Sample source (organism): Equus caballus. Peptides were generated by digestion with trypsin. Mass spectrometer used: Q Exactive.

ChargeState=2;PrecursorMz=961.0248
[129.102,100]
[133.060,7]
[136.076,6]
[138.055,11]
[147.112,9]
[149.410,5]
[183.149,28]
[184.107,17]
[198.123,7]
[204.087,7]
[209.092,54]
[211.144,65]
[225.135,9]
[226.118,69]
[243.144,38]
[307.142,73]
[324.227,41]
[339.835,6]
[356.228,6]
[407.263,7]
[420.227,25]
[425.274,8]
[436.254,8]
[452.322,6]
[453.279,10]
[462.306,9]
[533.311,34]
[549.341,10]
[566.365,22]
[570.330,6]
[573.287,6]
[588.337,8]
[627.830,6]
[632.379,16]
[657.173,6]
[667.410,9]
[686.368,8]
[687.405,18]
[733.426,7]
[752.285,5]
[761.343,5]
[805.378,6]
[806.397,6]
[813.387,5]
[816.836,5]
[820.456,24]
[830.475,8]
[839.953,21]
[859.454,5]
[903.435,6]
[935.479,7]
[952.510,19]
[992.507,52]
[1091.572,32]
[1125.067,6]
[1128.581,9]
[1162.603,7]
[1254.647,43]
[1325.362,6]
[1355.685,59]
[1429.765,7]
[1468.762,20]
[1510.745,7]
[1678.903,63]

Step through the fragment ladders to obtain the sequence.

Precursor m/z 961.0248 at 2+ works out to 1920.035 Da neutral mass.

For the y series, read from the C-terminus and start from water plus a proton (19.018):
y1 147.112: +128.094 = K
y2 307.142: +160.030 = C(+57.02)
y3 420.227: +113.085 = L/I
y4 533.311: +113.084 = L/I
y5 632.379: +99.068 = V
y6 733.426: +101.047 = T
y7 820.456: +87.030 = S
y8 935.479: +115.023 = D
y9 992.507: +57.028 = G
y10 1091.572: +99.065 = V
y11 1254.647: +163.075 = Y
y12 1355.685: +101.038 = T
y13 1468.762: +113.077 = L/I
y15 1678.903: +210.141 = a gap that may be L/I + P (this step gives no order)
Interval from the last y ion to the full peptide (MH+): 242.14 = a gap that may be E + L/I, or K + N (this step gives no order)

Here is the b series, read from the N-terminus and starting from a proton (1.007):
b2 243.144: +242.137 = a gap that may be E + L/I, or K + N (this step gives no order)
b4 453.279: +210.135 = a gap that may be L/I + P (this step gives no order)
b5 566.365: +113.086 = L/I
b6 667.410: +101.045 = T
b7 830.475: +163.065 = Y

The steps fix <gap 242.137><gap 210.135>LTYVGDSTVLLC(cam)K, where a mass stands for residues that they leave open. I and L are not distinguished.

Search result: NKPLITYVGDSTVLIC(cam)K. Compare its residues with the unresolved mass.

The gap of 242.137 is NK, calculated 242.138.
The gap of 210.135 is PL, calculated 210.137.
Peptide mass: 1920.039 Da (calculated).

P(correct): 99%
Fragment ions: 129.102 [y1-H2O+]; 136.076 [immonium Y]; 147.112 [y1+]; 183.149 [PL-CO internal]; 211.144 [PL internal]; 225.135 [b2-H2O+]; 226.118 [b2-NH3+]; 243.144 [b2+]; 307.142 [y2+]; 324.227 [PLI internal]; 420.227 [y3+]; 425.274 [PLIT internal]; 436.254 [b4-NH3+]; 452.322 [KPLI internal]; 453.279 [b4+]; 533.311 [y4+]; 549.341 [b5-NH3+]; 566.365 [b5+]; 588.337 [PLITY internal]; 632.379 [y5+]; 667.410 [b6+]; 687.405 [PLITYV internal]; 733.426 [y6+]; 820.456 [y7+]; 830.475 [b7+]; 839.953 [y15++]; 935.479 [y8+]; 952.510 [precursor-NH3++]; 992.507 [y9+]; 1091.572 [y10+]; 1254.647 [y11+]; 1355.685 [y12+]; 1468.762 [y13+]; 1678.903 [y15+]